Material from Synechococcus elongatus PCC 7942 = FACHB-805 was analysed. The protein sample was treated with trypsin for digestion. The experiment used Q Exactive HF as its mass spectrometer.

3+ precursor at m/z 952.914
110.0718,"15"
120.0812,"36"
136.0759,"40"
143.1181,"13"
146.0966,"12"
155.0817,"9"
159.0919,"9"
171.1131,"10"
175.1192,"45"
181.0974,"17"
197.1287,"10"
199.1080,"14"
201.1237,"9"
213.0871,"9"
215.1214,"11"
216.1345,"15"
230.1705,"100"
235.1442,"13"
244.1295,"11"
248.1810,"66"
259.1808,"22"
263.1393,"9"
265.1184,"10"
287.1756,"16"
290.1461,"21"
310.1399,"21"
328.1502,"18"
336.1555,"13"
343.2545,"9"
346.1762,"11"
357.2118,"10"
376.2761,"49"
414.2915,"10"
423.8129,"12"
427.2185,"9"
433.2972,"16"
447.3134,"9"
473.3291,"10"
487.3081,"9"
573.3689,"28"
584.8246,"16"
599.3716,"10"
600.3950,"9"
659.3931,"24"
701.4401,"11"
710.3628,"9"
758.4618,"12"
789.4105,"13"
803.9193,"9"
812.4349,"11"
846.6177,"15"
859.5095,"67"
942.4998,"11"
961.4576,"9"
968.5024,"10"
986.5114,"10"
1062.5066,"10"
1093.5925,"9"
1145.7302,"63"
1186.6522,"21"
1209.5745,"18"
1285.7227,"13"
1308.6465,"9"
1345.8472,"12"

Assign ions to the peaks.
376.2761	y1
846.6177	y3
423.8129	y3++
1145.7302	y6
573.3689	y6++
1345.8472	y8
343.2545	b1
487.3081	b3
600.3950	b4
701.4401	b5
758.4618	b6
859.5095	b7
1186.6522	b10
1285.7227	b11
310.1399	PTE-H2O internal
328.1502	PTE internal
427.2185	PTEV internal
230.1705	cleaved tag

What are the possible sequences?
{"[+229.1629]-LGSLTGTPTEVLLSIPSDLK[+229.1629]K[+229.1629]": "99%"}

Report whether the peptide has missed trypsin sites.
Cleavage did not occur after K20; the total is 1.

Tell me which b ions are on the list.
b1, b3, b4, b5, b6, b7, b10 and b11.

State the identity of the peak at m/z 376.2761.
You are looking at y1 at m/z 376.2761, which corresponds to the last residue (K), charge 1+.